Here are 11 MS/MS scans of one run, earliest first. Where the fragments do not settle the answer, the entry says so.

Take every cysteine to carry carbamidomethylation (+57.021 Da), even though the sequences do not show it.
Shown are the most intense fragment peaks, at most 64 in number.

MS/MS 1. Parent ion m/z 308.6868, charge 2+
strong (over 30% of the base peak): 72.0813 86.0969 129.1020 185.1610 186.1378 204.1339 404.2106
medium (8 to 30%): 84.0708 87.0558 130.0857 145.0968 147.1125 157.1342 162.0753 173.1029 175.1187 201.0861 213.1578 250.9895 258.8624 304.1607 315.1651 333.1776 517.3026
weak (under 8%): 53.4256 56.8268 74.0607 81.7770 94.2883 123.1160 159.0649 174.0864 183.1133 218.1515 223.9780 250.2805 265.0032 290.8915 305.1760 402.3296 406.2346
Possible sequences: unknown

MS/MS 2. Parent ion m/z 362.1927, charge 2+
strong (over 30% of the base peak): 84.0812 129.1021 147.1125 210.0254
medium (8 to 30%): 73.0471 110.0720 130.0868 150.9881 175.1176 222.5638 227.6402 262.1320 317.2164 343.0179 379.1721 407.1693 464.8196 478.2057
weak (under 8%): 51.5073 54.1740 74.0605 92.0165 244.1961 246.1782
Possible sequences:
  (-17.03)-QGTHAVK | 85%
Theoretical neutral mass: 722.3711 Da
Assignments:
| m/z | ion |
|---|---|
| 147.1125 | y1 |
| 246.1782 | y2 |
| 317.2164 | y3 |
| 227.6402 | y4^2 |
| 407.1693 | b4 |
| 478.2057 | b5 |
| 129.1021 | y1-H2O |
| 130.0868 | y1-NH3 |
| 379.1721 | a4 |
| 74.0605 | imm. T |
| 84.0812 | imm. K-NH3 |
| 110.0720 | imm. H |

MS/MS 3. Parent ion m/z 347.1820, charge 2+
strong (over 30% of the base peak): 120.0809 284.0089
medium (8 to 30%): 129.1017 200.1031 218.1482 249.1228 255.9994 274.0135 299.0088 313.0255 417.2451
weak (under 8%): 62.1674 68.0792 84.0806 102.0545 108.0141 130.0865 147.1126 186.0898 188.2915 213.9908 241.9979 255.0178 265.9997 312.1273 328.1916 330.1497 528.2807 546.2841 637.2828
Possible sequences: unknown

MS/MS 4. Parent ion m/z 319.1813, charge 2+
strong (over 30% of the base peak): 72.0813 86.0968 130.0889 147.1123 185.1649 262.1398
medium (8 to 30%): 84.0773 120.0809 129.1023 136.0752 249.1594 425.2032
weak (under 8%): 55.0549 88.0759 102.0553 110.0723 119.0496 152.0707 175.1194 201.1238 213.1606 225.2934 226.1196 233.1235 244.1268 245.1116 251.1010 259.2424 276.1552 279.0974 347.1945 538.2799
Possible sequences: unidentified

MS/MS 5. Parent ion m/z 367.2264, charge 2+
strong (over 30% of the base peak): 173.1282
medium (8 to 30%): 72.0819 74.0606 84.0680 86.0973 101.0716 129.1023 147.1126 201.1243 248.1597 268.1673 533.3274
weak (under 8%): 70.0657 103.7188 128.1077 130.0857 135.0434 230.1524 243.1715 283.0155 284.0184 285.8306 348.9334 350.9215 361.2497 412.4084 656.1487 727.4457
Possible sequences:
  TVATITK | 55%
Assignments:
| m/z | ion |
|---|---|
| 147.1126 | y1 |
| 248.1597 | y2 |
| 361.2497 | y3 |
| 533.3274 | y5 |
| 201.1243 | b2 |
| 129.1023 | y1-H2O |
| 130.0857 | y1-NH3 |
| 230.1524 | y2-H2O |
| 74.0606 | a1 |
| 173.1282 | a2 |
| 72.0819 | imm. V |
| 86.0973 | imm. L/I |

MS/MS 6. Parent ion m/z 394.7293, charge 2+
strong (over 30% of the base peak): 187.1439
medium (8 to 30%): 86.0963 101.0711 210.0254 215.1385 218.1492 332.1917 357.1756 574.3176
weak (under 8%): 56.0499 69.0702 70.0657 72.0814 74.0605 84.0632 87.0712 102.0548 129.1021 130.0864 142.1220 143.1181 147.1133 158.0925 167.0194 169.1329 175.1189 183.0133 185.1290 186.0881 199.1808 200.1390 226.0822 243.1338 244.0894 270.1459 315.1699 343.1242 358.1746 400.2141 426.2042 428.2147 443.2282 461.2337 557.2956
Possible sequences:
  TIIENAK | 60%
  TLIENAK | 25%
Mass alone cannot separate the I and L versions.
Assignments (best match):
| m/z | ion |
|---|---|
| 147.1133 | y1 |
| 218.1492 | y2 |
| 332.1917 | y3 |
| 461.2337 | y4 |
| 574.3176 | y5 |
| 215.1385 | b2 |
| 129.1021 | y1-H2O |
| 130.0864 | y1-NH3 |
| 200.1390 | y2-H2O |
| 443.2282 | y4-H2O |
| 557.2956 | y5-NH3 |
| 74.0605 | a1 |
| 187.1439 | a2 |
| 158.0925 | int(NA-CO) |
| 186.0881 | int(NA) |
| 243.1338 | int(IE) |
| 357.1756 | int(IEN) |
| 428.2147 | int(IENA) |
| 86.0963 | imm. L/I |
| 102.0548 | imm. E |

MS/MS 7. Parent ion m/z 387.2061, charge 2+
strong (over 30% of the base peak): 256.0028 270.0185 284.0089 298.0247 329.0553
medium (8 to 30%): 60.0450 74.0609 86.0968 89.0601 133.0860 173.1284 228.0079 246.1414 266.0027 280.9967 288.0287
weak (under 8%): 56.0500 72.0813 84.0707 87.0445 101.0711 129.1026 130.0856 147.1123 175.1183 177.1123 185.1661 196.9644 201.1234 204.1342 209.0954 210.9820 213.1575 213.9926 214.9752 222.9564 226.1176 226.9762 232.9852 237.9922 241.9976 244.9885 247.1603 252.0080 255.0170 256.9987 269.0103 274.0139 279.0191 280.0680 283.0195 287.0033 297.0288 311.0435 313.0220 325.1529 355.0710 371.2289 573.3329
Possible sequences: none found

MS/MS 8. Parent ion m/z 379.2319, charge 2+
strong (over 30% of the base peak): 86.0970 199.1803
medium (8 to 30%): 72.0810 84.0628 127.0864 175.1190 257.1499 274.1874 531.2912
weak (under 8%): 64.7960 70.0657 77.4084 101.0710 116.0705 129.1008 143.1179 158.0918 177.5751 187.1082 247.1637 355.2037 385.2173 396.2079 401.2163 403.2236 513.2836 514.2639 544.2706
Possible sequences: no confident match

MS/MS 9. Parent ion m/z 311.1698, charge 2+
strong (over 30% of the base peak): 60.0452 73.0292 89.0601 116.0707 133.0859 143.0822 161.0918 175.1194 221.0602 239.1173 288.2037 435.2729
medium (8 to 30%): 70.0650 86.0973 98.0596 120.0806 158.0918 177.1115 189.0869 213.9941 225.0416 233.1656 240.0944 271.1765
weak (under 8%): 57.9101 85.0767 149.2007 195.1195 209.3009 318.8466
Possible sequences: unknown

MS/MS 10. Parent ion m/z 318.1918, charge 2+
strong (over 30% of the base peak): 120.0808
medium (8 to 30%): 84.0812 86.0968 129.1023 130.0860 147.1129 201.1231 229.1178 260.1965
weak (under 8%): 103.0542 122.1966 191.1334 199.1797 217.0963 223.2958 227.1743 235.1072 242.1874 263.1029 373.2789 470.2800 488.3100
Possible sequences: no peptide assigned

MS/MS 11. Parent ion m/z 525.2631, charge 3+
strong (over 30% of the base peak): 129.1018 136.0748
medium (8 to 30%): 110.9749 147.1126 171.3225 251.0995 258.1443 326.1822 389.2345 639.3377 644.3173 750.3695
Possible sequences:
  LKDEGTYQSYLEK | 90%
Theoretical neutral mass: 1572.7672 Da
Assignments:
| m/z | ion |
|---|---|
| 147.1126 | y1 |
| 389.2345 | y3 |
| 639.3377 | y5 |
| 644.3173 | b6 |
| 129.1018 | y1-H2O |
| 258.1443 | y2-H2O |
| 750.3695 | y6-NH3 |
| 136.0748 | imm. Y |

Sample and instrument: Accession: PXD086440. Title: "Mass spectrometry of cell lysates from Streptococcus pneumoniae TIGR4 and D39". Species listed for the study: Streptococcus pneumoniae TIGR4 and Streptococcus pneumoniae D39. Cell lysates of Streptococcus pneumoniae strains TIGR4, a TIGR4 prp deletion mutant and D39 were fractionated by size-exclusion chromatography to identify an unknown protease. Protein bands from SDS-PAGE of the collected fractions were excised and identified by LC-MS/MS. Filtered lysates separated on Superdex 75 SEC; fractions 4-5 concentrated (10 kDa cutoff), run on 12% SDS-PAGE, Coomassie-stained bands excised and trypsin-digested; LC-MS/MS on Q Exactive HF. The digest was prepared with trypsin. The mass spectrometer was Q Exactive HF.